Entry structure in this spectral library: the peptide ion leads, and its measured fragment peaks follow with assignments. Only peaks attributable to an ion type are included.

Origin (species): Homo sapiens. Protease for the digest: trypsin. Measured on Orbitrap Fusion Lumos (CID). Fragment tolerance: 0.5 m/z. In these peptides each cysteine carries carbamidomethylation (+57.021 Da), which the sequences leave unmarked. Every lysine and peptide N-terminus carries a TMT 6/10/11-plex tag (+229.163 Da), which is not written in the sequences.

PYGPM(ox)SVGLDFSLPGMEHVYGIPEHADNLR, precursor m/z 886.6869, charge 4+
m=472.4 i=11 "b2-18" / m=476.5 i=12 "y8^2+" / m=490.3 i=19 "b2" / m=491.4 i=4 "b2 iso1" / m=517.9 i=27 "b8^2+" / m=547.4 i=22 "b3" /
m=548.4 i=5 "b3 iso1" / m=645.9 i=31 "y17^3+" / m=725.5 i=5 "y6" / m=791.5 i=15 "b5" / m=792.5 i=5 "b5 iso1" / m=860.5 i=11 "b6-18" /
m=861.6 i=5 "b6-18 iso1" / m=878.6 i=5 "b6" / m=919.7 i=7 "y16^2+" / m=951.6 i=29 "y8" / m=952.6 i=12 "y8 iso1" / m=968.0 i=100 "y17^2+" /
m=1024.8 i=30 "y18^2+" / m=1034.6 i=21 "b8" / m=1035.6 i=9 "b8 iso1" / m=1068.0 i=24 "y19^2+" / m=1121.6 i=4 "y10" / m=1141.9 i=40 "y20^2+" /
m=1147.6 i=8 "b9" / m=1148.6 i=5 "b9 iso1" / m=1199.0 i=23 "y21^2+" / m=1262.7 i=9 "b10" / m=1263.8 i=9 "b10 iso1" / m=1284.1 i=13 "y23^2+" /
m=1284.7 i=47 "y11" / m=1285.7 i=6 "y11 iso1" / m=1297.5 i=17 "b22^2+"
Certainty: confident

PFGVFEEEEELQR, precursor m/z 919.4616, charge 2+
m=286.1 i=5 "y2-17" / m=399.3 i=4 "y3-17" / m=416.3 i=24 "y3" / m=446.3 i=24 "a2" / m=474.3 i=23 "b2" / m=503.3 i=6 "a3" /
m=527.4 i=3 "y4-18" / m=531.3 i=41 "b3" / m=545.3 i=38 "y4" / m=602.5 i=28 "a4" / m=630.4 i=60 "b4" / m=631.5 i=3 "b4 iso1" /
m=656.5 i=4 "y5-18" / m=674.4 i=42 "y5" / m=675.4 i=4 "y5 iso1" / m=749.5 i=5 "a5" / m=777.5 i=38 "b5" / m=785.4 i=7 "y6-18" /
m=803.4 i=33 "y6" / m=804.4 i=7 "y6 iso1" / m=878.5 i=7 "a6" / m=906.6 i=43 "b6" / m=907.6 i=3 "b6 iso1" / m=910.6 i=22 "p-18^2+" /
m=932.5 i=33 "y7" / m=933.4 i=3 "y7 iso1" / m=1007.6 i=6 "a7" / m=1035.6 i=49 "b7" / m=1036.6 i=3 "b7 iso1" / m=1043.5 i=4 "y8-18" /
m=1044.4 i=3 "y8-18 iso1" / m=1061.5 i=28 "y8" / m=1136.6 i=11 "a8" / m=1164.6 i=62 "b8" / m=1165.6 i=5 "b8 iso1" / m=1191.6 i=2 "y9-17" /
m=1208.6 i=100 "y9" / m=1209.6 i=5 "y9 iso1" / m=1265.7 i=6 "a9" / m=1275.6 i=4 "b9-18" / m=1293.7 i=54 "b9" / m=1294.5 i=2 "b9 iso1" /
m=1307.7 i=26 "y10" / m=1364.7 i=61 "y11" / m=1365.5 i=7 "y11 iso1" / m=1404.7 i=6 "b10-18" / m=1422.7 i=71 "b10" / m=1423.6 i=5 "b10 iso1" /
m=1511.7 i=24 "y12" / m=1517.8 i=3 "b11-18" / m=1535.8 i=35 "b11" / m=1536.7 i=4 "b11 iso1" / m=1646.0 i=3 "b12-18" / m=1663.8 i=39 "b12" /
m=1664.7 i=6 "b12 iso1"
Certainty: confident

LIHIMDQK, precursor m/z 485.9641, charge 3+
m=252.8 i=2 "y2^2+" / m=297.3 i=89 "b3^2+" / m=310.3 i=2 "y3^2+" / m=343.3 i=3 "b1" / m=353.8 i=86 "b4^2+" / m=375.6 i=13 "y4^2+" /
m=376.3 i=29 "y1" / m=377.3 i=2 "y1 iso1" / m=419.3 i=28 "b5^2+" / m=432.4 i=15 "y5^2+" / m=456.4 i=30 "b2" / m=457.4 i=2 "b2 iso1" /
m=476.9 i=62 "b6^2+" / m=480.2 i=33 "p-18^3+" / m=504.4 i=48 "y2" / m=505.4 i=4 "y2 iso1" / m=541.0 i=19 "b7^2+" / m=565.4 i=5 "a3" /
m=593.4 i=100 "b3" / m=594.4 i=11 "b3 iso1" / m=601.3 i=2 "y3-18" / m=602.4 i=5 "y3-17" / m=619.4 i=85 "y3" / m=620.3 i=10 "y3 iso1" /
m=706.5 i=17 "b4" / m=707.5 i=2 "b4 iso1" / m=733.4 i=3 "y4-17" / m=750.5 i=71 "y4" / m=751.5 i=8 "y4 iso1" / m=863.5 i=5 "y5" /
m=952.6 i=1 "b6"
Certainty: confident

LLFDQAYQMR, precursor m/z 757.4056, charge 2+
m=315.3 i=13 "a1" / m=343.3 i=29 "b1" / m=456.4 i=30 "b2" / m=457.3 i=10 "b2 iso1" / m=597.4 i=6 "y4" / m=603.5 i=25 "b3" /
m=604.5 i=10 "b3 iso1" / m=651.4 i=18 "y5-17" / m=668.5 i=8 "y5" / m=718.5 i=100 "b4" / m=779.5 i=17 "y6-17" / m=780.4 i=10 "y6-17 iso1" /
m=796.5 i=84 "y6" / m=846.5 i=11 "b5" / m=911.5 i=13 "y7" / m=917.6 i=20 "b6" / m=1058.6 i=20 "y8" / m=1080.6 i=7 "b7" /
m=1171.6 i=19 "y9" / m=1339.7 i=9 "b9"
Certainty: confident